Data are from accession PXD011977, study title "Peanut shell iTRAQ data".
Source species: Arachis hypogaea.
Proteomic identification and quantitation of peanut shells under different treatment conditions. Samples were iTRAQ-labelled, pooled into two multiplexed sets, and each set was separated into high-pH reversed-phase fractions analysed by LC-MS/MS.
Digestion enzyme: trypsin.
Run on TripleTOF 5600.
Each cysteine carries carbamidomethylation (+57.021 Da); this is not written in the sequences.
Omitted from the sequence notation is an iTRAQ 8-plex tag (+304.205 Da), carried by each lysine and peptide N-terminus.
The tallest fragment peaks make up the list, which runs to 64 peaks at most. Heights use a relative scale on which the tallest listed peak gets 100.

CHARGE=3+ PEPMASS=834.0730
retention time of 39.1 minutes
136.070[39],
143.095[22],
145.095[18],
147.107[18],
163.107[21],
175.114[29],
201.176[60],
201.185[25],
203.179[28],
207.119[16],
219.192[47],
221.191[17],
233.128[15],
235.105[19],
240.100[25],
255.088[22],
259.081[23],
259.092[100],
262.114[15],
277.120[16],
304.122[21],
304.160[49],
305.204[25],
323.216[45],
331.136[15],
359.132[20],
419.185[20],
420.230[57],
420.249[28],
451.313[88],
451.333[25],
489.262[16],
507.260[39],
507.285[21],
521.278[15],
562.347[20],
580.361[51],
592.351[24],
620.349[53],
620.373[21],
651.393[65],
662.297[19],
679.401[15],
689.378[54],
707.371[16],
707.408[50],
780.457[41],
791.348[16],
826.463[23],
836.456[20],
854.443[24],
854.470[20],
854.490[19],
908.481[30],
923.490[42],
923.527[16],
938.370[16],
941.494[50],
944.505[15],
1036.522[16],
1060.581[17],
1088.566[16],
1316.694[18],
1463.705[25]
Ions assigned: y1 +K = 451.31, y2 +E = 580.36, y3 +A = 651.39, y5 +QE = 908.48, b1 +D = 420.23, b2 +S = 507.26, b3 +L = 620.35, b4 +S = 707.37, b5 +F = 854.44, b6 +S = 941.49, b7 +F = 1088.57, b10 +NNF = 1463.71, y2-H2O = 562.35, b2-H2O = 489.26, b4-H2O = 689.38, b5-H2O = 836.46, b6-H2O = 923.49, a3 = 592.35
Top candidate: DSLSFSFNNFEQEAEK
Estimated probability: 99%
Mods: only the fixed ones
Formula: C97[13C]14H166N26[15N]2O37
Explained intensity: 37%
Bond coverage: 12 of 15
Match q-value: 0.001
Protein match: Legume lectin domain-containing protein (Ahy_A09g041451, A0A445BCT0)
Location: 26-41
Cleavage: one end was not made by the enzyme
Residues the ladder does not order: N8-F10, Q12-E13